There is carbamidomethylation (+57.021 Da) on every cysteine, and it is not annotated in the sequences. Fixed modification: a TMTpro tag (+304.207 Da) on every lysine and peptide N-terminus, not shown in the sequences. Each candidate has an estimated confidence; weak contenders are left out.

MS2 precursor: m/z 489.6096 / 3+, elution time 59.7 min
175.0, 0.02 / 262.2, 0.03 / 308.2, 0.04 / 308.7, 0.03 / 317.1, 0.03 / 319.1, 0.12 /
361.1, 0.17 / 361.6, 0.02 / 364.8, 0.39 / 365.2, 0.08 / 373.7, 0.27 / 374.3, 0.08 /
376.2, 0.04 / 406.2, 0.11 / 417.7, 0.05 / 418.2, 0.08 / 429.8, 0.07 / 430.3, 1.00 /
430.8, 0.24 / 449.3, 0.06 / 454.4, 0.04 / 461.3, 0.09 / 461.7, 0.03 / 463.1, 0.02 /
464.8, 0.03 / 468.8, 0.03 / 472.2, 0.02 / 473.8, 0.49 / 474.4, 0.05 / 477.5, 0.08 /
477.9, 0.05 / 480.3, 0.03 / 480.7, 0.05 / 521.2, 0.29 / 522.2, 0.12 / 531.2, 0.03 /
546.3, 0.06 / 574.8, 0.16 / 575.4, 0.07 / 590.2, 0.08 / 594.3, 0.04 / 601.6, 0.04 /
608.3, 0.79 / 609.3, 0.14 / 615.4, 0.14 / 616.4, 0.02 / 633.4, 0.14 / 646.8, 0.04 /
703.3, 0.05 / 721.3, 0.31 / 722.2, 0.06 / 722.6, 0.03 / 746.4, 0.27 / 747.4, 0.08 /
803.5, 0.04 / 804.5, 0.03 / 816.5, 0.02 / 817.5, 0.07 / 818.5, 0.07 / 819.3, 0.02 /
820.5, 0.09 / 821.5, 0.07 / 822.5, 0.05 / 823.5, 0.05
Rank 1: AAVSIISDSGSR (0.99)
Molecular formula: C55[13C]7H108N16[15N]2O22
Monoisotopic mass: 1465.8061 Da
Mass error: +0.6 ppm
Cleavages seen: 10 of 11
Protein: RNA-binding protein Jag (KY5_4059c, A0A291QC59)
Protein's organism: Streptomyces formicae
Order taken from the database: A2-V3
Assigned peaks:
175.0, 0.02 = y1 / 262.2, 0.03 = y2 / 308.2, 0.04 = n/a / 308.7, 0.03 = n/a / 317.1, 0.03 = n/a / 319.1, 0.12 = y3 /
361.1, 0.17 = y7(2+) / 361.6, 0.02 = n/a / 364.8, 0.39 = n/a / 365.2, 0.08 = n/a / 373.7, 0.27 = b5(2+) / 374.3, 0.08 = n/a /
376.2, 0.04 = b1 / 406.2, 0.11 = y4 / 417.7, 0.05 = y8(2+) / 418.2, 0.08 = n/a / 429.8, 0.07 = n/a / 430.3, 1.00 = b6(2+) /
430.8, 0.24 = n/a / 449.3, 0.06 = n/a / 454.4, 0.04 = n/a / 461.3, 0.09 = y9(2+) / 461.7, 0.03 = n/a / 463.1, 0.02 = n/a /
464.8, 0.03 = n/a / 468.8, 0.03 = n/a / 472.2, 0.02 = n/a / 473.8, 0.49 = b7(2+) / 474.4, 0.05 = n/a / 477.5, 0.08 = n/a /
477.9, 0.05 = n/a / 480.3, 0.03 = n/a / 480.7, 0.05 = n/a / 521.2, 0.29 = y5 / 522.2, 0.12 = y5 iso1 / 531.2, 0.03 = n/a /
546.3, 0.06 = n/a / 574.8, 0.16 = b9(2+) / 575.4, 0.07 = n/a / 590.2, 0.08 = y6-H2O / 594.3, 0.04 = n/a / 601.6, 0.04 = n/a /
608.3, 0.79 = y6 / 609.3, 0.14 = y6 iso1 / 615.4, 0.14 = b4-H2O / 616.4, 0.02 = b4-H2O iso1 / 633.4, 0.14 = b4 / 646.8, 0.04 = b11(2+) /
703.3, 0.05 = n/a / 721.3, 0.31 = y7 / 722.2, 0.06 = y7 iso1 / 722.6, 0.03 = n/a / 746.4, 0.27 = b5 / 747.4, 0.08 = b5 iso1 /
803.5, 0.04 = n/a / 804.5, 0.03 = n/a / 816.5, 0.02 = n/a / 817.5, 0.07 = n/a / 818.5, 0.07 = n/a / 819.3, 0.02 = n/a /
820.5, 0.09 = n/a / 821.5, 0.07 = n/a / 822.5, 0.05 = n/a / 823.5, 0.05 = n/a

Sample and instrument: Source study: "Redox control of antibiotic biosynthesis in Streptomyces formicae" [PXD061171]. Derived from Streptomyces formicae. Sample details: material: whole-cell biomass; medium: SFM agar; time: 5 days growth. Digestion protease: trypsin. Run on Orbitrap Eclipse, fragmented with CID. Fragment tolerance: 0.5 m/z.